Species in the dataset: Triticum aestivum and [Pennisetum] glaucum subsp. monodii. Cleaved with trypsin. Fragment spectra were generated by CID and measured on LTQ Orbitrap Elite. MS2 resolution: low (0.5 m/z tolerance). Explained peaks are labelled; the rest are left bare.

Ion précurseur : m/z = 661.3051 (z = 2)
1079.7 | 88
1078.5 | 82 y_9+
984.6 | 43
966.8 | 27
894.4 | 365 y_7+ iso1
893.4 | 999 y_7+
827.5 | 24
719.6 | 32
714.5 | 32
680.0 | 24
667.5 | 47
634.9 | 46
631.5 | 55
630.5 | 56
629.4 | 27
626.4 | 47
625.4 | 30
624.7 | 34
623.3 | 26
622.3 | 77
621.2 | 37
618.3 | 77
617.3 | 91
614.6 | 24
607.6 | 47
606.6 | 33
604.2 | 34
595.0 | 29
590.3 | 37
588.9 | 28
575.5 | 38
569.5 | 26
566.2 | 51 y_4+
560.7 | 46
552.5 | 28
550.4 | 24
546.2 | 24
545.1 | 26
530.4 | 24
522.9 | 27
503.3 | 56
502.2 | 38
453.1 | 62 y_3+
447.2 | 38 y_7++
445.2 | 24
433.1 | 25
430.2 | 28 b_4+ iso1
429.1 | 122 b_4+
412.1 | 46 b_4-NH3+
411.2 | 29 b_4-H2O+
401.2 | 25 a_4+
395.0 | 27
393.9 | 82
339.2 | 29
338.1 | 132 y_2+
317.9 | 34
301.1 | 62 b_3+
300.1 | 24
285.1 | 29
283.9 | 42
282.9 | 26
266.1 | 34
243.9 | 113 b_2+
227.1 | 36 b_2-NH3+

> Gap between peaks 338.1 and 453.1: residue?
With a residue mass of 115.0, aspartate (D) matches the gap of 115.0.

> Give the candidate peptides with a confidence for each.
DQGQPETLDYR
Chance of being right: 99%

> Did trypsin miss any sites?
It has none.

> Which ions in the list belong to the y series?
y2, y3, y4, y7 and y9.

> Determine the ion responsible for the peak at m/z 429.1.
The ion b_4+ gives the peak at m/z 429.1; it corresponds to the first 4 residues (DQGQ), charge 1+.